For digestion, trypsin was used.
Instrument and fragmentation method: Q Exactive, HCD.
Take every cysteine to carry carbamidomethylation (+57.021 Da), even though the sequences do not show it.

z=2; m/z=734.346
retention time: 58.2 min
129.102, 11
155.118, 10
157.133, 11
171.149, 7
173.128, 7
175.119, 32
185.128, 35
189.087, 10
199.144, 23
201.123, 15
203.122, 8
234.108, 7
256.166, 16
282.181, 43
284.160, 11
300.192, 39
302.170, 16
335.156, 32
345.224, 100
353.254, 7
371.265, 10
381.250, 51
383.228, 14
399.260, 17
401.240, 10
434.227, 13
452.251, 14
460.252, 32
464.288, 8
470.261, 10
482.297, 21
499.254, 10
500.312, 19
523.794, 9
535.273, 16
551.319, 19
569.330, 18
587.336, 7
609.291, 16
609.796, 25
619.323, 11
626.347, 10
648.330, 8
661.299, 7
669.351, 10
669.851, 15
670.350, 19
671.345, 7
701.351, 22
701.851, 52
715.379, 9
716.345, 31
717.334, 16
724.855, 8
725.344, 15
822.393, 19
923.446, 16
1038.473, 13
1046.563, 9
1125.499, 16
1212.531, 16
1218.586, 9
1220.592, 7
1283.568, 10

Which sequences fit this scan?
1) LAASSDTSSSSGLQ(deam)R (highly likely)

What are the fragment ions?
175.119 [y(1)+], 648.330 [y(6)+], 822.393 [y(8)+], 923.446 [y(9)+], 1038.473 [y(10)+], 1125.499 [y(11)+], 1212.531 [y(12)+], 1283.568 [y(13)+], 185.128 [b(2)+], 256.166 [b(3)+], 157.133 [a(2)+], 725.344 [precursor-H2O++]